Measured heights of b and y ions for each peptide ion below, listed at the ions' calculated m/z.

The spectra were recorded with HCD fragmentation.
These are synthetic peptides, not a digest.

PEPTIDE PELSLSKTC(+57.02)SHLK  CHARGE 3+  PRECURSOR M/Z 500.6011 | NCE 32
147.1128	41	y1
227.1026	100	b2
260.1969	20	y2
340.1867	25	b3
373.1867	11	y6(2+)
397.2558	4	y3
427.2187	14	b4
437.2342	10	y7(2+)
480.7502	32	y8(2+)
484.2878	12	y4
537.2922	22	y9(2+)
540.3028	5	b5
580.8082	74	y10(2+)
620.8032	8	b11(2+)
627.3348	9	b6
637.3503	100	y11(2+)
677.3452	4	b12(2+)
701.8716	79	y12(2+)
745.3661	68	y6
873.4611	25	y7
960.4931	43	y8
1073.5771	9	y9
1160.6093	11	y10

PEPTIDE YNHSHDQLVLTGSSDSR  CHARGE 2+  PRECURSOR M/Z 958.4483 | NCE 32
175.1190	7	y1
262.1510	100	y2
278.1135	3	b2
377.1779	3	y3
415.1725	38	b3
464.2100	3	y4
502.2045	20	b4
551.2420	4	y5
608.2634	30	y6
639.2634	9	b5
707.8497	12	y13(2+)
709.3111	37	y7
751.3657	11	y14(2+)
754.2903	25	b6
819.8951	60	y15(2+)
822.3952	53	y8
876.9166	11	y16(2+)
882.3489	18	b7
921.4636	35	y9
995.4330	20	b8
1034.5476	23	y10
1094.5013	23	b9
1162.6062	39	y11
1207.5854	11	b10
1277.6332	41	y12
1308.6332	4	b11
1414.6921	40	y13
1501.7241	38	y14
1638.7831	3	y15
1654.7456	10	b15

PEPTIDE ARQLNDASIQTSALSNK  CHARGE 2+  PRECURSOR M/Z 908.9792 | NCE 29
147.1128	20	y1
228.1455	11	b2
261.1557	55	y2
348.1878	90	y3
356.2041	8	b3
461.2718	48	y4
469.2881	10	b4
485.2592	8	b9(2+)
532.3090	24	y5
549.2885	13	b10(2+)
583.3311	12	b5
599.8124	19	b11(2+)
619.3409	30	y6
678.8469	10	b13(2+)
698.3580	100	b6
720.3887	33	y7
735.3890	5	b14(2+)
769.3951	24	b7
778.9050	6	b15(2+)
848.4472	21	y8
856.4272	37	b8
961.5313	7	y9
969.5112	64	b9
1048.5634	8	y10
1097.5698	51	b10
1119.6005	40	y11
1198.6174	18	b11
1234.6273	5	y12
1285.6495	20	b12
1348.6703	5	y13
1356.6866	49	b13
1469.7706	53	b14
1556.8027	22	b15
1589.8130	6	y15
1670.8456	8	b16

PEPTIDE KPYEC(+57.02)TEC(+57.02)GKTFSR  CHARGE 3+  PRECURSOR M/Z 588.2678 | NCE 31
175.1190	4	y1
226.1550	7	b2
262.1510	3	y2
319.6847	3	y5(2+)
348.1954	3	y6(2+)
389.2183	2	b3
390.1733	5	b6(2+)
409.2194	7	y3
428.2107	17	y7(2+)
492.7320	1	y8(2+)
510.2671	26	y4
518.2609	3	b4
543.2559	3	y9(2+)
623.2712	15	y10(2+)
638.3621	5	y5
677.7919	1	b11(2+)
678.2916	4	b5
687.7925	21	y11(2+)
695.3835	15	y6
751.3262	1	b12(2+)
769.3242	42	y12(2+)
779.3392	4	b6
817.8505	100	y13(2+)
855.4141	16	y7
908.3818	10	b7
984.4567	7	y8
1085.5044	6	y9
1125.4340	4	b9
1245.5350	7	y10
1374.5776	5	y11
1537.6410	1	y12